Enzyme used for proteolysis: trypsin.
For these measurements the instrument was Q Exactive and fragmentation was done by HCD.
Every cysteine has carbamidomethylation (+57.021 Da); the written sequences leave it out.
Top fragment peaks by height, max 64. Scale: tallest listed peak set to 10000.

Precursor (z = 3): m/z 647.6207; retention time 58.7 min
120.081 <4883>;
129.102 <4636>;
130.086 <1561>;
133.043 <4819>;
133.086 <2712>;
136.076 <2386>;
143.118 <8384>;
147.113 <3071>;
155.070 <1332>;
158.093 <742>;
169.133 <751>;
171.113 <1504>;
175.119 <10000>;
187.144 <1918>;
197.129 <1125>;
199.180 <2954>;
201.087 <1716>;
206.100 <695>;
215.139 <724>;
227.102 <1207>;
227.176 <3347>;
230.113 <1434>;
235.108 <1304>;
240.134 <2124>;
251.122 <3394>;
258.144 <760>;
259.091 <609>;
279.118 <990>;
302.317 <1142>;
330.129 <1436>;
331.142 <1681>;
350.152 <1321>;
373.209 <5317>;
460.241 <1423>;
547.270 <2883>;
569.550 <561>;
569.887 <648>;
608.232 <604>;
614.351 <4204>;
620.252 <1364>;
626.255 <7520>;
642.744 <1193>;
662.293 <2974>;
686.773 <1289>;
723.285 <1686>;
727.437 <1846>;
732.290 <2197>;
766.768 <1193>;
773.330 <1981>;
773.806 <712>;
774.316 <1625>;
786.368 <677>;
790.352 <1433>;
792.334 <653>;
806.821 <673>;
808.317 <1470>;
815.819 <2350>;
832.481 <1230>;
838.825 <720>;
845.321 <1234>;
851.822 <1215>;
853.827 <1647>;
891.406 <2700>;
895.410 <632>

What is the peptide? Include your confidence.
MFAEEEAELTQDSSPEK
Estimated confidence: very strong

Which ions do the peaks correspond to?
{"Imm-F": 120.081, "y1-H2O": 129.102, "y1-NH3": 130.086, "y1": 147.113, "a2": 251.122, "y2-H2O": 258.144, "b2": 279.118, "int AEE": 330.129, "b3": 350.152, "y3": 373.209, "y4": 460.241, "y5": 547.270, "b5": 608.232, "y6": 662.293, "y7-NH3": 773.330, "y7": 790.352, "b7": 808.317, "y8": 891.406}

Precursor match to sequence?
That is an error of +2.4 ppm, since the calculated m/z is 647.6192.